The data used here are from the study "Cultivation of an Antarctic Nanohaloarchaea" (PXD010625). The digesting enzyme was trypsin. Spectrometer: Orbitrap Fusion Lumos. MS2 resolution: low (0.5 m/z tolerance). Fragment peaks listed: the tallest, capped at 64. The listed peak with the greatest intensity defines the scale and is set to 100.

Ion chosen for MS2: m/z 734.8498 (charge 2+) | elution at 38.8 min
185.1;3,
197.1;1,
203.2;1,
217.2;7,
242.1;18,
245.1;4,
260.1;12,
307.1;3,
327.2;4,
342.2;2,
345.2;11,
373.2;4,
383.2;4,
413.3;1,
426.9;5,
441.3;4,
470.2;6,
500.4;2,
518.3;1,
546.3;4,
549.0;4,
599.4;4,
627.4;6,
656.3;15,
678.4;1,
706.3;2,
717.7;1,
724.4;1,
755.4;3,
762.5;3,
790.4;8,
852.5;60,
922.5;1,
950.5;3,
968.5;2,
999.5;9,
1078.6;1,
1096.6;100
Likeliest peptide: DSGIPFPVWYC[+57.0215]K (secure, 99%)
Mods: carbamidomethylation on C11
Theoretical neutral mass: 1467.6857 Da
Error: -0.4 ppm
Intensity explained: 78%
Bond coverage: 6 of 11
Precursor neutral mass: 1467.685 Da
What each peak is: b2-H2O (185.1), b3-H2O (242.1), b3 (260.1), y2 (307.1), a4 (345.2), b4 (373.2), y6 2+ (426.9), y8 2+ (549.0), b6-H2O (599.4), y4 (656.3), y5 (755.4), y6 (852.5), y7 or b9 (999.5), y8 (1096.6)